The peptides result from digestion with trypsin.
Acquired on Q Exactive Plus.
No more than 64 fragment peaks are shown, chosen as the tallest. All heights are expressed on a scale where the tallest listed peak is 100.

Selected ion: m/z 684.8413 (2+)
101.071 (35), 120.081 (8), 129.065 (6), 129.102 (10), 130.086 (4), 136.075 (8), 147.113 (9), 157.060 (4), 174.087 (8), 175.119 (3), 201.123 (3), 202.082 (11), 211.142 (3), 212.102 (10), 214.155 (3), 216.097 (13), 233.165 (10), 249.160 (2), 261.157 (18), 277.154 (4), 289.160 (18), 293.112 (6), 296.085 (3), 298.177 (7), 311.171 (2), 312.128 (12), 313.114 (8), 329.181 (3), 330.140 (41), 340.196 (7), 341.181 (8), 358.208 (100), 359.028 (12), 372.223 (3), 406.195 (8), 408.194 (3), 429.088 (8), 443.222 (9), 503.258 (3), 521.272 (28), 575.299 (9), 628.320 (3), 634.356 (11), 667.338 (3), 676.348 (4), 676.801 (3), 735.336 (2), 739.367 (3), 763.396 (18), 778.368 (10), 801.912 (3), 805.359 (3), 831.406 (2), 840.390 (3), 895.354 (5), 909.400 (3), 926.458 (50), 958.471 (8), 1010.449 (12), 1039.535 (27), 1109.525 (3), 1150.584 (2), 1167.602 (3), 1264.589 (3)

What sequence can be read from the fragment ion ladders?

Taking the precursor at m/z 684.8413 with its charge of 2+, we get a neutral mass of 1367.668 Da.

For the y series, read from the C-terminus and start from water plus a proton (19.018):
y1 147.113: +128.095 = K
y2 261.157: +114.044 = N
y3 358.208: +97.051 = P
y4 521.272: +163.064 = Y
y5 634.356: +113.084 = L/I
y6 763.396: +129.040 = E
y7 926.458: +163.062 = Y
y8 1039.535: +113.077 = L/I
y9 1167.602: +128.067 = Q
From the end of the y ladder to the whole peptide (MH+): 201.07 = maybe N + S; order not shown

The b series goes from the N-terminus, and its starting value is a proton (1.007):
b2 202.082: +201.075 = maybe N + S; order not shown
b3 330.140: +128.058 = Q
b4 443.222: +113.082 = L/I
b6 735.336: +292.114 = maybe E + Y; order not shown

Putting the steps together: <201.075>QLYELYPNK. This is not a full sequence. Mass does not tell L from I, so L stands for either.

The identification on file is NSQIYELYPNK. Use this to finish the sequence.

NS accounts for the 201.075 gap (calc. 201.075).
Whole peptide: calculated 1367.672 Da, measured 1367.668.

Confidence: firm
Peak labels: 358.208 y3, 926.458 y7, 330.140 b3, 101.071 immonium Q, 521.272 y4, 1039.535 y8, 261.157 y2, 763.396 y6, 216.097 internal-SQ, 312.128 b3-H2O, 634.356 y5, 202.082 b2, 129.102 y1-H2O, 212.102 internal-PN, 147.113 y1, 443.222 b4, 575.299 y9-H2O++, 174.087 a2, 406.195 internal-IYE, 136.075 immonium Y, 341.181 y3-NH3, 313.114 b3-NH3, 340.196 y3-H2O, 293.112 internal-YE, 130.086 y1-NH3, 277.154 internal-IY, 1167.602 y9, 329.181 internal-SQI, 503.258 y4-H2O, 311.171 internal-SQI-H2O, 249.160 internal-IY-CO, 735.336 b6, 1150.584 y9-NH3